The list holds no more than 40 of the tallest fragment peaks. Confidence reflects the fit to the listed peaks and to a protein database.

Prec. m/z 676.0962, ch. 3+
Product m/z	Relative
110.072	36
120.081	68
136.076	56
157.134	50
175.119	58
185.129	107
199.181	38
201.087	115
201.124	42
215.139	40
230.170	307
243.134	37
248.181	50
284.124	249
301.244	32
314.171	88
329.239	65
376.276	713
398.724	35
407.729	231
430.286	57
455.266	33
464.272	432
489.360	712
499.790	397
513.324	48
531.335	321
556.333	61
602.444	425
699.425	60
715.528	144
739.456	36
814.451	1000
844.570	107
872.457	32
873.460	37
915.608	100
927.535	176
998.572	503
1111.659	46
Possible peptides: {"(tmt)-VTTPADLAIAELILK(tmt)": 0.90}
Formula: C88[13C]8H166N18[15N]2O26; Calculated monoisotopic mass: 2025.2491 Da; Error: +8.7 ppm; Matched intensity: 77%; Backbone bonds with an ion: 13 of 14; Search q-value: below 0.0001; Observed mass: 2025.267 Da; Order not shown by the fragments: P4-A5
Fragment assignments:
157.134  int LA-CO
185.129  int LA
201.087  int AE
215.139  int EL-CO
230.170  intact tag
243.134  int EL
284.124  int PAD
301.244  a1
314.171  int IAE
329.239  b1
376.276  y1
430.286  b2
489.360  y2
513.324  b3-H2O
531.335  b3
602.444  y3
699.425  b5
715.528  y4
814.451  b6
844.570  y5
915.608  y6
927.535  b7
998.572  b8
1111.659  b9

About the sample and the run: Taxonomy: Synechococcus elongatus PCC 7942 = FACHB-805. Recorded for this sample: strain: PCC 7942; method: TMT labelling, nanoLC-MS/MS Q Exactive HF-X, HCD DDA; mixed conditions: uninduced, 2 h induced, 4 h induced degron system (3 replicates each). enzyme=trypsin.